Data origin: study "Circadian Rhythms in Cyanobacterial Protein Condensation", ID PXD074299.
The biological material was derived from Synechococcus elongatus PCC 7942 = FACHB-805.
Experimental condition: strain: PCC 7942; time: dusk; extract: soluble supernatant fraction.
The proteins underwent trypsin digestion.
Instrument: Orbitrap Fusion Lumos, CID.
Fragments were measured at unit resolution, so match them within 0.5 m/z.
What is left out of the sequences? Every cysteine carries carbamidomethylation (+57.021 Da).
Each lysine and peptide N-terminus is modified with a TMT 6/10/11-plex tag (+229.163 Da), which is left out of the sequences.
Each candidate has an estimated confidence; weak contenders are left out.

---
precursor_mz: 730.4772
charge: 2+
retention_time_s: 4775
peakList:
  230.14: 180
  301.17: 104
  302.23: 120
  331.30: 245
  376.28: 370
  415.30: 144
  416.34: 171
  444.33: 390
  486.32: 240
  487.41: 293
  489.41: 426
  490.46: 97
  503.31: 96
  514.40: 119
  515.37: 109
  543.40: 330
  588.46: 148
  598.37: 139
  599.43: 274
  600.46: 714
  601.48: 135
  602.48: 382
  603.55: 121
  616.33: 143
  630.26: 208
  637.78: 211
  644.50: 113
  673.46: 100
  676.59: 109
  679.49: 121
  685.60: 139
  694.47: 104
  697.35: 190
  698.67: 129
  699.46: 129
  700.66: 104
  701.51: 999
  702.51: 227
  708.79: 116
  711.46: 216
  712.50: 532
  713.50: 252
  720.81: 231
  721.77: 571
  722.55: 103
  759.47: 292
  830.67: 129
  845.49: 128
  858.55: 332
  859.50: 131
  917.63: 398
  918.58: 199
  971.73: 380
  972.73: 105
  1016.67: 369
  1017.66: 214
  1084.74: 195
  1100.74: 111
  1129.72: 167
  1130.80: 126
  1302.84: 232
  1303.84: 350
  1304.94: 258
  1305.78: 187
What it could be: {"TIVSQ[+0.9840]VILK": "secure"}
Chemical formula: C62[13C]8H124N12[15N]2O18 | Explained intensity: 50% | Backbone bonds with an ion: 8 of 8 | Protein match: Allophycocyanin alpha-B chain (syc1273_d, P11390) | Protein's organism: Synechococcus sp. | Observed mass: 1458.940 Da | Order not fixed by the main ion series: none
Labelled peaks:
701.51  y4
721.77  precursor-H2O 2+
489.41  y2
917.63  y6
444.33  b2
602.48  y3
971.73  b7
376.28  y1
1016.67  y7
858.55  b6
543.40  b3
759.47  b5
331.30  b1
702.51  y4 13C
1017.66  y7 13C
918.58  y6 13C
1084.74  b8
416.34  a2
1129.72  y8
859.50  b6 13C
830.67  y5
1130.80  y8 13C
603.55  y3 13C
972.73  b7 13C
490.46  y2 13C